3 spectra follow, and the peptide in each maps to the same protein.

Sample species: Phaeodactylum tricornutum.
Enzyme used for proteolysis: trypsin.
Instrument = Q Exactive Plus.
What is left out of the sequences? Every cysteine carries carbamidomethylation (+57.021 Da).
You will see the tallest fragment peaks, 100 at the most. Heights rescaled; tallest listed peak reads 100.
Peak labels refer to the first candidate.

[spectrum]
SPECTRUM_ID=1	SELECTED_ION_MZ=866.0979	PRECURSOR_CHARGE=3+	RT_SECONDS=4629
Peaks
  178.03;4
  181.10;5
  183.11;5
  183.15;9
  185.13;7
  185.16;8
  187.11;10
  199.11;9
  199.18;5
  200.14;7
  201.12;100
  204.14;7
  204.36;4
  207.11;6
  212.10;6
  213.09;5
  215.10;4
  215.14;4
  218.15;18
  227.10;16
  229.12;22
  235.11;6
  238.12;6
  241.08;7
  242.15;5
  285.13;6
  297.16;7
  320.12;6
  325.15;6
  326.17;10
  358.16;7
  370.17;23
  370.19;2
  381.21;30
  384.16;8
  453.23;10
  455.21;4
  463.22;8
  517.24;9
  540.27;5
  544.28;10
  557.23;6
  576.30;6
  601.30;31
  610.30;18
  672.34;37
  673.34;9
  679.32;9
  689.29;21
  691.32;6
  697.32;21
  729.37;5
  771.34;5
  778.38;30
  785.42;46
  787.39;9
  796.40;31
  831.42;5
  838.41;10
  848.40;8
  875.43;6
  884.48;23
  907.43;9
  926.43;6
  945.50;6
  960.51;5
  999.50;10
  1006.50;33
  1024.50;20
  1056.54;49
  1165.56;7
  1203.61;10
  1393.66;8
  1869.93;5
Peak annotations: 218.15 is y2, 381.21 is y3, 544.28 is y4, 601.30 is y5, 672.34 is y6, 785.42 is y7, 884.48 is y8, 999.50 is y9, 1056.54 is y10, 1203.61 is y11, 229.12 is b2, 326.17 is b3, 455.21 is b4, 838.41 is b7, 463.22 is b8++, 1024.50 is b9, 1393.66 is b13, 200.14 is y2-H2O, 679.32 is y13-NH3++, 729.37 is y14-H2O++, 778.38 is y15-NH3++, 673.34 is b6-H2O, 907.43 is b8-H2O, 1006.50 is b9-H2O, 848.40 is b16-NH3++, 201.12 is a2, 181.10 is internal PT-H2O, 185.13 is internal LA, 187.11 is internal SV, 199.11 is internal PT, 207.11 is internal FS-CO, 215.10 is internal DV, 227.10 is internal PE, 235.11 is internal FS, 242.15 is internal LAG, 285.13 is internal HF, 320.12 is internal FGD, 370.17 is internal PTGN, 384.16 is internal GYY, 517.24 is internal PTGNF, 610.30 is internal PEVHF, 697.32 is internal PEVHFS
Leading candidate: DIPEVHFSVPTGNFGDVLAGYYAK
Confidence: 99%

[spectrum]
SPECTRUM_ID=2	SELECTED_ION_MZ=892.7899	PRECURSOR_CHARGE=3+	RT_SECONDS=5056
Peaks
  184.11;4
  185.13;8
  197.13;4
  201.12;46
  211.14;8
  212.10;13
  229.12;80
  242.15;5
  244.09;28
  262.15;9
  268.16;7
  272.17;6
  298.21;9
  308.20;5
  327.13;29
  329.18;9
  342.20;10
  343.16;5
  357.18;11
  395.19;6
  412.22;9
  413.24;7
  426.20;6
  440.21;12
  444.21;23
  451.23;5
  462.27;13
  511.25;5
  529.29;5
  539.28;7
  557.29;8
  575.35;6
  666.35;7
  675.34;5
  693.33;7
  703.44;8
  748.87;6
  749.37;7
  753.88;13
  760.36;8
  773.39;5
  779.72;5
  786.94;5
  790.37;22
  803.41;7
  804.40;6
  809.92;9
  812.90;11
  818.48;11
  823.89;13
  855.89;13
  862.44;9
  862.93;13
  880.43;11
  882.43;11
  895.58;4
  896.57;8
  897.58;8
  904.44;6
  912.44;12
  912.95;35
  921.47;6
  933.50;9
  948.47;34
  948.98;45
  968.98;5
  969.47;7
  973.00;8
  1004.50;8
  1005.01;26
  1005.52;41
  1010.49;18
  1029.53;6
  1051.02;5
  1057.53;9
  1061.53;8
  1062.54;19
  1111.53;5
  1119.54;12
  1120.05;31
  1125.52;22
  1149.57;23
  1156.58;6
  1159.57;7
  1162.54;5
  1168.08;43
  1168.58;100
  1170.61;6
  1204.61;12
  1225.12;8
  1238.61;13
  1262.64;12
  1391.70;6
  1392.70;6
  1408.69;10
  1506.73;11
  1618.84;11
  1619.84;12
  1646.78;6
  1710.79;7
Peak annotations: 272.17 is y2, 921.47 is y7, 748.87 is y12++, 812.90 is y13++, 862.44 is y14++, 912.95 is y15++, 948.47 is y16++, 1005.01 is y17++, 1062.54 is y18++, 1119.54 is y19++, 1168.08 is y20++, 229.12 is b2, 342.20 is b3, 904.44 is y7-NH3, 1162.54 is y9-NH3, 1408.69 is y11-NH3, 804.40 is y13-NH3++, 1159.57 is y20-NH3++, 201.12 is a2, 327.13 is internal PND, 343.16 is internal NDL, 440.21 is internal LPND, 511.25 is internal PNDLA, 749.37 is y12++ isotope, 862.93 is y14++ isotope, 948.98 is y16++ isotope, 1005.52 is y17++ isotope, 1120.05 is y19++ isotope, 1168.58 is y20++ isotope
Leading candidate: VELPNDLATVQAFVEECVFSRPR
Confidence: 99%
Looks chimeric with: SLQDIIAILGM[+15.9949]DELSEDDKLTVSR [z=3] - 262.15 is y2, 329.18 is b3, 444.21 is b4, 462.27 is y4, 557.29 is b5, 575.35 is y5, 703.44 is y6, 818.48 is y7, 933.50 is y8, 1149.57 is y10, 1391.70 is y12, 1506.73 is y13

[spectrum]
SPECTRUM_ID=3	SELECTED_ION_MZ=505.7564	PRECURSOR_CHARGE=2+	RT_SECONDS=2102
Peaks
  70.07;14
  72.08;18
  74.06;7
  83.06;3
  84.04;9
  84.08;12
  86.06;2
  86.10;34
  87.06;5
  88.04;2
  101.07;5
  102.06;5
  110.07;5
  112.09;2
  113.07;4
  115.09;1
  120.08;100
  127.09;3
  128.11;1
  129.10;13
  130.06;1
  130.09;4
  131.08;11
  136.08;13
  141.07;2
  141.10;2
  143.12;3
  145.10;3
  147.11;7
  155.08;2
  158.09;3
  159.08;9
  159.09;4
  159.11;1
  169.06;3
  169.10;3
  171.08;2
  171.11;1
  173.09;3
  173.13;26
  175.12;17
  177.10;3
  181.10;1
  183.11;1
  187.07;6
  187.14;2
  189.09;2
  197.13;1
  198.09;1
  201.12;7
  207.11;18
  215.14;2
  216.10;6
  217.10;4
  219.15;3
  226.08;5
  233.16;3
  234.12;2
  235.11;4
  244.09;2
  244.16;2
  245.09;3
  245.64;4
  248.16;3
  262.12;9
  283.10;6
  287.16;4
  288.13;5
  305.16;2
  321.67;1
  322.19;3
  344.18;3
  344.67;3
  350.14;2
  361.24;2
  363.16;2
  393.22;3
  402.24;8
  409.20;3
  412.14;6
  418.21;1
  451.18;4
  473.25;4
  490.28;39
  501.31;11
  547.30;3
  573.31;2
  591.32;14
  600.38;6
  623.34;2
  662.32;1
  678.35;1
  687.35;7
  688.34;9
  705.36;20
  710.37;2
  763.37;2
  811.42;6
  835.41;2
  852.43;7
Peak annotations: 175.12 is y1, 322.19 is y2, 393.22 is y3, 490.28 is y4, 245.64 is y4++, 591.32 is y5, 705.36 is y6, 852.43 is y7, 159.08 is b2, 158.09 is y1-NH3, 305.16 is y2-NH3, 473.25 is y4-NH3, 573.31 is y5-H2O, 287.16 is y5-H2O++, 687.35 is y6-H2O, 688.34 is y6-NH3, 344.18 is y6-H2O++, 344.67 is y6-NH3++, 835.41 is y7-NH3, 418.21 is y7-NH3++, 141.07 is b2-H2O, 288.13 is b3-H2O, 131.08 is a2, 141.10 is internal PA-CO, 169.10 is internal PA, 198.09 is internal NT-H2O, 207.11 is internal SF-CO, 216.10 is internal NT, 217.10 is internal SF-H2O, 234.12 is internal FN-CO, 235.11 is internal SF, 262.12 is internal FN, 363.16 is internal FNT, 70.07 is imm. P, 74.06 is imm. T, 87.06 is imm. N, 112.09 is imm. R-NH3, 120.08 is imm. F
Leading candidate: ASFNTPAFR
Confidence: 99%

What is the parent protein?
Tryptophan synthase beta chain-like PALP domain-containing protein (PTTT1_LOCUS20347, A0A8J9X3H5).

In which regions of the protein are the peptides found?
ASFNTPAFR (104-112), DIPEVHFSVPTGNFGDVLAGYYAK (148-171), VELPNDLATVQAFVEECVFSRPR (348-370).

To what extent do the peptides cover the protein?
56 out of 400 residues (14%).